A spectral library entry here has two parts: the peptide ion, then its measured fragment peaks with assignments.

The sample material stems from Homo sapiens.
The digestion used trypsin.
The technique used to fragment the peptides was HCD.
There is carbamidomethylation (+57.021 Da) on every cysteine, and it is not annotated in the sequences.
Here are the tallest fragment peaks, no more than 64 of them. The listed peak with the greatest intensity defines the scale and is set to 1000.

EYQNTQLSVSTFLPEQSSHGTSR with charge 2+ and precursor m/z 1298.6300
- 152.843 | 24
- 201.846 | 27
- 220.362 | 31
- 233.618 | 30
- 284.433 | 33
- 405.643 | 79
- 420.224 | 156 (y4)
- 497.880 | 37
- 557.278 | 43 (y5)
- 568.284 | 41
- 603.814 | 44
- 618.257 | 68 (b5-H2O)
- 619.134 | 48
- 644.315 | 49 (y6)
- 663.082 | 42
- 731.348 | 70 (y7)
- 859.406 | 169 (y8)
- 860.404 | 183 (y16++)
- 877.409 | 182 (b7)
- 1085.509 | 1000 (y10)
- 1086.496 | 265
- 1198.585 | 312 (y11)
- 1281.100 | 158
- 1281.621 | 51
- 1289.623 | 158 (parent-H2O++)
- 1290.125 | 408 (parent-NH3++)
- 1345.638 | 91 (y12)
- 1446.700 | 171 (y13)
- 1533.753 | 330 (y14)
- 1534.725 | 148
- 1632.810 | 68 (y15)
- 1659.889 | 63
- 1719.822 | 300 (y16)
- 1832.944 | 160 (y17)
- 2546.628 | 58
Estimated confidence: 99%

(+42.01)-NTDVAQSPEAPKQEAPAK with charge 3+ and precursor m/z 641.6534
- 101.071 | 87 (Imm-Q)
- 129.066 | 281 (a1)
- 129.103 | 114 (y1-H2O)
- 130.050 | 150
- 147.114 | 124 (y1)
- 171.077 | 146
- 181.061 | 76
- 185.093 | 84 (SP internal)
- 187.109 | 110 (DV-CO internal)
- 195.078 | 108
- 199.072 | 100 (TD-H2O internal)
- 200.103 | 197 (AQ internal)
- 212.104 | 86
- 213.087 | 149
- 215.102 | 136 (DV internal)
- 216.099 | 97 (QS internal)
- 217.084 | 103 (TD internal)
- 222.089 | 117
- 227.104 | 91 (PE internal)
- 230.114 | 166 (a2)
- 240.098 | 348 (b2-H2O)
- 258.109 | 172 (b2)
- 287.135 | 154 (AQS internal)
- 298.142 | 97 (PEA internal)
- 315.203 | 419 (y3)
- 329.112 | 73
- 337.117 | 112
- 338.104 | 81
- 355.125 | 155 (b3-H2O)
- 356.107 | 139 (b3-NH3)
- 373.135 | 519 (b3)
- 385.176 | 88 (SPEA internal)
- 386.244 | 128 (y4)
- 413.173 | 73
- 414.201 | 74 (DVAQ internal)
- 434.754 | 86 (y8++)
- 470.274 | 74 (y9++)
- 472.211 | 97 (b4)
- 501.237 | 72
- 513.237 | 70
- 554.301 | 116
- 583.316 | 722 (y11++)
- 617.831 | 70 (y12-H2O++)
- 626.830 | 719 (y12++)
- 681.852 | 139 (y13-H2O++)
- 682.351 | 297 (y13-NH3++)
- 690.865 | 361 (y13++)
- 708.872 | 86
- 717.392 | 75
- 726.378 | 1000 (y14++)
- 775.913 | 394 (y15++)
- 833.424 | 301 (y16++)
- 851.447 | 108 (y8-NH3)
- 868.490 | 452 (y8)
- 869.518 | 110
- 883.971 | 76
- 888.966 | 111
- 939.530 | 149 (y9)
- 1066.542 | 69
- 1068.603 | 99
- 1137.594 | 69
- 1165.620 | 722 (y11)
- 1252.662 | 344 (y12)
- 1253.697 | 83
Estimated confidence: 99%